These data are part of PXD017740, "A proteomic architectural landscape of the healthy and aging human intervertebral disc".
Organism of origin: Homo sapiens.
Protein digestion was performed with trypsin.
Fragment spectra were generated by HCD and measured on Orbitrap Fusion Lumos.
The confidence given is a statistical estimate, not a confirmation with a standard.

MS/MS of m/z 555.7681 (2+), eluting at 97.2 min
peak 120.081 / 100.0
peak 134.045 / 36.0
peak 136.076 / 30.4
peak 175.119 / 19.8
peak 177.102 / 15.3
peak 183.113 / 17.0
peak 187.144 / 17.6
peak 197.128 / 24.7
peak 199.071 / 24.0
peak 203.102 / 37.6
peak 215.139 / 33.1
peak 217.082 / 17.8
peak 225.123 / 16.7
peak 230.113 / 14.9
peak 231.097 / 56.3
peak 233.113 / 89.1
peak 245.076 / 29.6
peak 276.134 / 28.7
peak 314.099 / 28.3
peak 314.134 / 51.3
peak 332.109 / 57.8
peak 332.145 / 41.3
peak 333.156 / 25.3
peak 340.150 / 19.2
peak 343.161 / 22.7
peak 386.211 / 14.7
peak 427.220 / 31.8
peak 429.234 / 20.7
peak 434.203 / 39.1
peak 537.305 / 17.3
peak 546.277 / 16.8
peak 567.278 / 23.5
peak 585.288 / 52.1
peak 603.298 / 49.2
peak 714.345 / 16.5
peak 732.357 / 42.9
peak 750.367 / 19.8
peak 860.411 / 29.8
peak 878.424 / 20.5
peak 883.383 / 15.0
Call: TETITGFQVD, 99%
Mods: none
Formula: C48H75N11O19
Precursor error: -2.2 ppm
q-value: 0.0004
From protein: Fibronectin (FN1, P02751)
Location: 1929-1938
Protein's organism: Homo sapiens
Measured neutral mass: 1109.522 Da
Peptide ends: one end was not made by the enzyme
Stretches of unproven order: T1-E2, I4-T5
Identified fragments: 120.081 = F immonium, 134.045 = y1, 187.144 = int TI-CO, 197.128 = int TI-H2O, 203.102 = a2, 215.139 = int TI, 231.097 = b2, 233.113 = y2, 276.134 = int FQ, 314.134 = b3-H2O, 332.145 = b3, 333.156 = int GFQ, 343.161 = y3-H2O, 427.220 = b4-H2O, 434.203 = int TGFQ, 546.277 = b5, 585.288 = b6-H2O, 603.298 = b6, 732.357 = b7-H2O, 750.367 = b7, 860.411 = b8-H2O, 878.424 = b8